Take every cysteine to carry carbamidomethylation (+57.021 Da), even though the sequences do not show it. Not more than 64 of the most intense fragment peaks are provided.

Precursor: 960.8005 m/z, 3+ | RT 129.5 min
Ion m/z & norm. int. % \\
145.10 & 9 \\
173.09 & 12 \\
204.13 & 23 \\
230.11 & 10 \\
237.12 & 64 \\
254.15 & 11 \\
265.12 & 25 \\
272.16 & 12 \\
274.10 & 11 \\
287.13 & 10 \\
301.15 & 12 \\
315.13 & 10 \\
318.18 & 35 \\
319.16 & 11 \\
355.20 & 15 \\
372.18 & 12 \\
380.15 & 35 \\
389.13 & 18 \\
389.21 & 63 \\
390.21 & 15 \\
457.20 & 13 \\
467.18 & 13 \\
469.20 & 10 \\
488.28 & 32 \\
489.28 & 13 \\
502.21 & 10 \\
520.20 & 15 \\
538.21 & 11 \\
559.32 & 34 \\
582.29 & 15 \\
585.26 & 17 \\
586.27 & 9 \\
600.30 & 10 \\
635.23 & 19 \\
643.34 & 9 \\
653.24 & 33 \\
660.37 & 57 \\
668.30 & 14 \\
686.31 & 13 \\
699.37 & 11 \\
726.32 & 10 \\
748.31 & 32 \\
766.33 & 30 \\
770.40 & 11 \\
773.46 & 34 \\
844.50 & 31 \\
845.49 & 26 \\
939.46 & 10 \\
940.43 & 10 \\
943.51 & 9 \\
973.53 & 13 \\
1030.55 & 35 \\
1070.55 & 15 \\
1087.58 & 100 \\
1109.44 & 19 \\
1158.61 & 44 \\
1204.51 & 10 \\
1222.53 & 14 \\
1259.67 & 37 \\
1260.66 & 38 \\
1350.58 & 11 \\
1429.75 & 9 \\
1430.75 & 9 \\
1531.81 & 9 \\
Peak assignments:
204.13,y2
318.18,y3
389.21,y4
488.28,y5
559.32,y6
660.37,y7
773.46,y8
844.50,y9
973.53,y10
1030.55,y11
1087.58,y12
1158.61,y13
1259.67,y14
1429.75,y16
943.51,y20++
265.12,b2
380.15,b3
467.18,b4
538.21,b5
653.24,b6
766.33,b7
1109.44,b11
1222.53,b12
1350.58,b13
301.15,y3-NH3
372.18,y4-NH3
643.34,y7-NH3
1070.55,y12-NH3
520.20,b5-H2O
635.23,b6-H2O
748.31,b7-H2O
1204.51,b12-H2O
237.12,a2
145.10,internal TA-CO
173.09,internal TA
230.11,internal QT
254.15,internal TGL-H2O
272.16,internal TGL
274.10,internal DSA
287.13,internal QTG
315.13,internal AGGE
1430.75,y16 isotope
Candidates:
1. TYDSADLN[+0.9840]GGNLQTGLTAGGEALTAVANGK, 0.65
2. TYDSADLNGGN[+0.9840]LQTGLTAGGEALTAVANGK, 0.25
The peaks do not settle the modification site.
Measured neutral mass: 2879.380 Da

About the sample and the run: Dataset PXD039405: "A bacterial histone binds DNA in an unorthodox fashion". Experimental condition: organism: Bdellovibrio bacteriovorus; material: cells; extract: whole cell extract; method: Q Exactive, HCD, 120 min gradient. Digest: trypsin. Note that fragmentation was by HCD.